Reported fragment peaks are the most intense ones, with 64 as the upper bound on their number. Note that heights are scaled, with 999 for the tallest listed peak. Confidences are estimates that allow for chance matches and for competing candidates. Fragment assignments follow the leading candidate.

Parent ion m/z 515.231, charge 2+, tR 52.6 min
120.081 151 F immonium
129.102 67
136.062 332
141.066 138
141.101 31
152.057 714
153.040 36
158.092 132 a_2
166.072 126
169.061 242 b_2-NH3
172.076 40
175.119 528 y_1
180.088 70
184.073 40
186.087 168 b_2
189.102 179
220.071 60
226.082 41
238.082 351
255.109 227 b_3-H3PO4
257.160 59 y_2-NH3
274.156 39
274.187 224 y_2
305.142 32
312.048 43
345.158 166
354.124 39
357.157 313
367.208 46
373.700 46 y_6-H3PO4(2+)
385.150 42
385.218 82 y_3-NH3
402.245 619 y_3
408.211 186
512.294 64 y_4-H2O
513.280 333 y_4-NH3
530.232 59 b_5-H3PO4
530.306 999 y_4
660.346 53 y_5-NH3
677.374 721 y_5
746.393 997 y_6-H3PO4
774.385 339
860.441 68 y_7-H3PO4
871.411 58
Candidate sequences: {"ANS[+79.9663]FQQVR": "almost certain"}
Elemental formula: C40H65N14O16P | Intensity explained: 62% | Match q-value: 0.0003 | Protein: High affinity immunoglobulin gamma Fc receptor I (Fcgr1, P26151) | Location: 345-352 | Taxon: Mus musculus | Residues whose order the peaks leave open: A1-N2

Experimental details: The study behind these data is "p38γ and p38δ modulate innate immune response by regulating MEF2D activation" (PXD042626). Source species: Mus musculus. Digested with trypsin. The mass spectrometer was Q Exactive HF.